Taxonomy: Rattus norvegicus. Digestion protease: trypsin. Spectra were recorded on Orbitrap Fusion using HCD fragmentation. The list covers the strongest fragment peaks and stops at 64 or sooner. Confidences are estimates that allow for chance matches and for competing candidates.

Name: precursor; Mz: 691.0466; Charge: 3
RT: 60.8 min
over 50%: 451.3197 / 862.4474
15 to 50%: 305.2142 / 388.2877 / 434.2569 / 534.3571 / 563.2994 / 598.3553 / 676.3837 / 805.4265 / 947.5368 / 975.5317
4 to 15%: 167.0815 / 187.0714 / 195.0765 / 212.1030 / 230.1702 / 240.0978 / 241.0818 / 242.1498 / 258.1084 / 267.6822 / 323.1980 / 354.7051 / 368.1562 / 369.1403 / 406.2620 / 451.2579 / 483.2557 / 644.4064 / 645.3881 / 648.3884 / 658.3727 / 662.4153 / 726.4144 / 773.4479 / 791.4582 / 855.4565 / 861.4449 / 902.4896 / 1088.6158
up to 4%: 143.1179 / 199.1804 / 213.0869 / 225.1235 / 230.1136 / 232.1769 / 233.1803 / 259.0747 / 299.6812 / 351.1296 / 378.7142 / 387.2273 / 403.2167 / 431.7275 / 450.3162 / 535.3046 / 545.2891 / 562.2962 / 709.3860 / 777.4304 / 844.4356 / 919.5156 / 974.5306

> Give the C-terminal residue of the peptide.
Lysine [K].

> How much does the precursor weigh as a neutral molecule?
By the relation M = (m/z − 1.00728) × 3, M is 2070.118 Da.

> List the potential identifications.
(+304.21)-EELEGLIQEQM(+15.99)K(+304.21) (secure)

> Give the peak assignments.
187.07 -> internal EG; 230.11 -> internal QE-CO; 240.10 -> internal QE-H2O; 242.15 -> internal IQ; 258.11 -> internal QE; 267.68 -> y2-CH4SO++; 299.68 -> y2++; 305.21 -> tag ion; 406.26 -> a1+; 434.26 -> b1+; 451.32 -> y1+; 483.26 -> y5-H2O++; 534.36 -> y2-CH4SO+; 535.30 -> a2+; 545.29 -> b2-H2O+; 563.30 -> b2+; 598.36 -> y2+; 648.39 -> a3+; 658.37 -> b3-H2O+; 662.42 -> y3-CH4SO+; 676.38 -> b3+; 709.39 -> y3-NH3+; 726.41 -> y3+; 777.43 -> a4+; 791.46 -> y4-CH4SO+; 805.43 -> b4+; 844.44 -> b5-H2O+; 855.46 -> y4+; 862.45 -> b5+; 919.52 -> y5-CH4SO+; 947.54 -> a6+; 975.53 -> b6+; 1088.62 -> b7+

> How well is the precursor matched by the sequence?
Computed m/z 691.0461, giving +0.8 ppm error.

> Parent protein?
Beta-adducin (Add2, Q05764), residues 65 to 76.

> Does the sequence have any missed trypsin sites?
No missed cleavages.

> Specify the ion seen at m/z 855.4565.
m/z 855.4565 represents y4+, namely the last 4 residues (EQMK), charge 1+.